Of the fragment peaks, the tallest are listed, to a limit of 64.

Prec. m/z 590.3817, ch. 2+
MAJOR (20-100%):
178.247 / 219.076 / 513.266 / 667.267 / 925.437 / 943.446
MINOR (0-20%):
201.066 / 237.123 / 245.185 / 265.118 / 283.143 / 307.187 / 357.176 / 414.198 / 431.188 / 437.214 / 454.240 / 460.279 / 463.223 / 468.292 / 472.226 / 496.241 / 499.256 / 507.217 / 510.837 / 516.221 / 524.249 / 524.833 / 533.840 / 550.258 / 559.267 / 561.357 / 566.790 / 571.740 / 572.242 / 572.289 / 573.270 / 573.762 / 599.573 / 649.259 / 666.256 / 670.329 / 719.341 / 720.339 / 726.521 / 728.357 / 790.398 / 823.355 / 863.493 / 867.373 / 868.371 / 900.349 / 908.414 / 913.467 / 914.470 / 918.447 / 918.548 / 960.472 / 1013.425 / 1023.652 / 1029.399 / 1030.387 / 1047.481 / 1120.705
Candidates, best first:
#1 RPAEVRLLIL 0.90
Calculated mass: 1178.7499 Da
Share of listed intensity explained: 11%
Protein: Nuclear pore membrane glycoprotein 210 (NUP210, Q8TEM1)
Position in protein: 231-240
Residues the ladder does not order: P2-E4, V5-L8
Fragment matches: 245.185 -> y2, 307.187 -> b3-H2O, 437.214 -> b4-NH3, 454.240 -> b4, 468.292 -> b8 2+, 524.833 -> b9 2+, 726.521 -> y6, 918.548 -> b8-NH3, 1023.652 -> y9

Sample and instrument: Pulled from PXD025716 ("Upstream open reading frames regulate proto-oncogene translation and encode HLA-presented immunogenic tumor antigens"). Sample from Homo sapiens. Conditions of this sample: material: CD34-enriched hematopoietic progenitor cells from mobilized blood; clinical group: benign (no hematological malignancy); extract: HLA class I peptides (W6/32 immunoaffinity); method: nano-LC-MS/MS, Orbitrap Fusion Lumos, CID, positive. Note that the peptides were measured with no protease digestion. Peptides were fragmented with CID.